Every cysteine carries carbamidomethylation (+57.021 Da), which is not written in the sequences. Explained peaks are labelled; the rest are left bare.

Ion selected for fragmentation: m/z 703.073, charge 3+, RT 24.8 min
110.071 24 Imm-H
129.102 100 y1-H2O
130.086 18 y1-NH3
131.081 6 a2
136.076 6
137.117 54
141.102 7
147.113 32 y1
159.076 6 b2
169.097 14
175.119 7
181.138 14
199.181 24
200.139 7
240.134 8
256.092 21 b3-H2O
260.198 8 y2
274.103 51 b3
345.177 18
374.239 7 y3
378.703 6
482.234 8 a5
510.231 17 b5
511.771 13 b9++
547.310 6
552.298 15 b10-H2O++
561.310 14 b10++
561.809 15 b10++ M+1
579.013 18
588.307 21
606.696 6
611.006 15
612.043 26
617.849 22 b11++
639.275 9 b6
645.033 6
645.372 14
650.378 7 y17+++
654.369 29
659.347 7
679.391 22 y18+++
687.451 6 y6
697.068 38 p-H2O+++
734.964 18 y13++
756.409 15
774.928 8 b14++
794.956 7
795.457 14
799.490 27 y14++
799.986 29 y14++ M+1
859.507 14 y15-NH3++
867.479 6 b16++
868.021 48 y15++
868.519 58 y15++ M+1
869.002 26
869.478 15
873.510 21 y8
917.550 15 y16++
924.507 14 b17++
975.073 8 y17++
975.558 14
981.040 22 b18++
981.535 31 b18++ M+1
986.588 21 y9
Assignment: ASDVHEVRKVLGEKGKNIK
Conf.: confident, 99%
Next best: n/a
PTMs: none
Elemental formula: C91H159N29O28
Calculated monoisotopic mass: 2106.1909 Da
Intensity explained: 66%
Protein match: Pyruvate kinase PKM (PKM, P14618)
Taxon: Homo sapiens
Neutral mass: 2106.197 Da
Order not fixed by the main ion series: V7-K9, G12-E13, G15-K16

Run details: The analysed material came from Homo sapiens. Sample conditions: material: cell lysate; method: SILAC, Q Exactive; silac pair: MCF-10A vs MCF-7. Digestion protease: trypsin. Precursor fragmentation: HCD.